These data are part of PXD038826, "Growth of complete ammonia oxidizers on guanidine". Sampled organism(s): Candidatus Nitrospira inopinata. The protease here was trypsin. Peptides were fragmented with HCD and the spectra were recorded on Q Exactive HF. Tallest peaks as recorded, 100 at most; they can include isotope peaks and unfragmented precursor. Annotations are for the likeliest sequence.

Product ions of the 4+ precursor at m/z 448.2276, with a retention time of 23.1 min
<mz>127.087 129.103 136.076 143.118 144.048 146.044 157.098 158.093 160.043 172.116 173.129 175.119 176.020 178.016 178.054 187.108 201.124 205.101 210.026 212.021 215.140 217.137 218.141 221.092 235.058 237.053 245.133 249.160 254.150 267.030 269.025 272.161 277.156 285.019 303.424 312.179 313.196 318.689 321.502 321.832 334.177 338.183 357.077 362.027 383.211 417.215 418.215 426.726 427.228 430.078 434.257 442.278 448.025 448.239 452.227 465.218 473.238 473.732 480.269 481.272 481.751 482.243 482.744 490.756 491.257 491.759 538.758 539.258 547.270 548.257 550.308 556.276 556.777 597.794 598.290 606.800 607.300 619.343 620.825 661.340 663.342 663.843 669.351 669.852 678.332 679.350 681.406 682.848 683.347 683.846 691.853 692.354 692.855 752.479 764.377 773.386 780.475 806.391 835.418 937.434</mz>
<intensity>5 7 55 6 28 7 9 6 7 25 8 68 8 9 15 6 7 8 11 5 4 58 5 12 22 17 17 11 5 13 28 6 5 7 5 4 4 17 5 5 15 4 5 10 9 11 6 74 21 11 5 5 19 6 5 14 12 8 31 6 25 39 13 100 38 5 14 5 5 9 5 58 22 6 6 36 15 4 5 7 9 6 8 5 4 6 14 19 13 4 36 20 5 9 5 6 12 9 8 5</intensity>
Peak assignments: y(1) = 175.119; y(2) = 312.179; y(4) = 480.269; y(5)²⁺ = 318.689; y(7)²⁺ = 426.726; y(8)²⁺ = 490.756; y(9)²⁺ = 556.276; y(10)²⁺ = 606.800; y(11)²⁺ = 663.342; y(12)²⁺ = 691.853; y(13)²⁺ = 773.386; b(2) = 245.133; b(4) = 465.218; b(6) = 679.350; y(1)-NH3 = 158.093; y(5)-NH3 = 619.343; y(7)-NH3 = 835.418; y(8)-H2O²⁺ = 481.751; y(8)-NH3²⁺ = 482.243; y(9)-H2O²⁺ = 547.270; y(10)-H2O²⁺ = 597.794; y(10)-NH3²⁺ = 598.290; y(12)-H2O²⁺ = 682.848; y(13)-H2O²⁺ = 764.377; b(6)-H2O = 661.340; a(2) = 217.137; internal LT = 215.140; internal YG = 221.092; internal LY-CO = 249.160; internal GLT-H2O = 254.150; internal GLT = 272.161; internal LY = 277.156; internal LYG = 334.177; immonium Y = 136.076; a(2) iso1 = 218.141; y(7)²⁺ iso1 = 427.228; y(4) iso1 = 481.272; y(8)-NH3²⁺ iso1 = 482.744; y(8)²⁺ iso1 = 491.257; y(8)²⁺ iso2 = 491.759; y(9)²⁺ iso1 = 556.777; y(10)²⁺ iso1 = 607.300; y(11)²⁺ iso1 = 663.843; y(12)-H2O²⁺ iso1 = 683.347; y(12)-H2O²⁺ iso2 = 683.846; y(12)²⁺ iso1 = 692.354; y(12)²⁺ iso2 = 692.855
Plausible peptides:
  MLYGLTMQSERPAHR [99%]
Chemical formula: C76H124N24O22S2 | Theoretical neutral mass: 1788.8763 Da | Mass error: +2.8 ppm | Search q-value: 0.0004 | Source protein: aldehyde dehydrogenase (NAD(+)) (NITINOP_2690, A0A0S4KWV5) | Location: 133-147 | Taxon: Candidatus Nitrospira | Precursor neutral mass: 1788.881 Da